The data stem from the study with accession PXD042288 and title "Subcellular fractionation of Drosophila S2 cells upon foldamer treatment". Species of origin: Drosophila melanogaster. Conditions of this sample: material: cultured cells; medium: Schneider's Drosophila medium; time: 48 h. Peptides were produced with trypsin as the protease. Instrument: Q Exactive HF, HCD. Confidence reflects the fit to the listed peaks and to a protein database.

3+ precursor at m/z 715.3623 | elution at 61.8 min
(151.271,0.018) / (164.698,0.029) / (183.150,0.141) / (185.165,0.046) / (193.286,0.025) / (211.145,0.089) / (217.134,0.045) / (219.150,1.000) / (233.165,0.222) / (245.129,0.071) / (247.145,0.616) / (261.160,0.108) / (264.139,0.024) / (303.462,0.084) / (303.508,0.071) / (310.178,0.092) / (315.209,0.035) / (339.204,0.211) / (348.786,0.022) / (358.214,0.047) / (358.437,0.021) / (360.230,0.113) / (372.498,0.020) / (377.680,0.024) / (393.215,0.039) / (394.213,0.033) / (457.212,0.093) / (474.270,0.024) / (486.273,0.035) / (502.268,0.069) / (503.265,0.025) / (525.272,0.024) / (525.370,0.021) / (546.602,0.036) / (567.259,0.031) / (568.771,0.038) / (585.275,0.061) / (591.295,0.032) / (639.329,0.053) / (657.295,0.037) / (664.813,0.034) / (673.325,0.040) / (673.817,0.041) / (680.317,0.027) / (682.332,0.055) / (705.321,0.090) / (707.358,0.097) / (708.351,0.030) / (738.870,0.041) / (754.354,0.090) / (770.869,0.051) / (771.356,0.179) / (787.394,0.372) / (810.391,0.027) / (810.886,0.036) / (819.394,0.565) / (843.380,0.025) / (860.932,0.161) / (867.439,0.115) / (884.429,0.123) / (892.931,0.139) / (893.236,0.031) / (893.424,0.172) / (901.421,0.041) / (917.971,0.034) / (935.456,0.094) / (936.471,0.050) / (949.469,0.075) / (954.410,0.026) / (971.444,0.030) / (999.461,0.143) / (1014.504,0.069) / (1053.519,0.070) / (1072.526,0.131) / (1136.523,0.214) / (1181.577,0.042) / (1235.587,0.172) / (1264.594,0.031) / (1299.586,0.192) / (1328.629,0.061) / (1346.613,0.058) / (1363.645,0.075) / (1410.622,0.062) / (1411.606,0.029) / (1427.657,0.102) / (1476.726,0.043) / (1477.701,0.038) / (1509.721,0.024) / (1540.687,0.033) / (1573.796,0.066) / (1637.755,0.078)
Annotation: 183.150 (internal-PI-CO), 211.145 (internal-PI), 217.134 (internal-FP-CO), 219.150 (a2+), 233.165 (internal-IF-CO), 245.129 (internal-FP), 247.145 (b2+), 261.160 (internal-IF), 310.178 (y2+), 339.204 (internal-PIQ), 358.214 (internal-IFP), 360.230 (b3+), 393.215 (y3-CH4SO+), 457.212 (y3+), 486.273 (internal-FPIQ), 502.268 (internal-PIQY), 567.259 (y4-H2O+), 568.771 (y8++), 585.275 (y4+), 639.329 (internal-PIQYH), 705.321 (y10-H2O++), 707.358 (y5-CH4SO+), 738.870 (y11-CH4SO++), 754.354 (internal-PIQYHD), 770.869 (y11++), 771.356 (y5+), 787.394 (y12-CH4SO++), 810.391 (y12-H2O++), 810.886 (y12-NH3++), 819.394 (y12++), 860.932 (y13-CH4SO++), 884.429 (y6+), 892.931 (y13++), 917.971 (b14++), 949.469 (y14++), 999.461 (y7+), 1072.526 (y8-CH4SO+), 1136.523 (y8+), 1235.587 (y9-CH4SO+), 1299.586 (y9+), 1363.645 (y10-CH4SO+), 1410.622 (y10-NH3+), 1427.657 (y10+), 1476.726 (y11-CH4SO+), 1637.755 (y12+)
Proposed sequence: FVIFPIQYHDIWQM(ox)YK
Reliability: confident, 99%
PTMs: oxidation on M14; Chemical formula: C106H146N22O24S; Calculated monoisotopic mass: 2143.0601 Da; Error: +2.3 ppm; Share of listed intensity explained: 77%; Backbone bonds with an ion: 13 of 15; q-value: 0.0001; Protein match: Ribonucleoside-diphosphate reductase subunit M2 (RnrS, P48592); Location: 84-99; Protein's organism: Drosophila melanogaster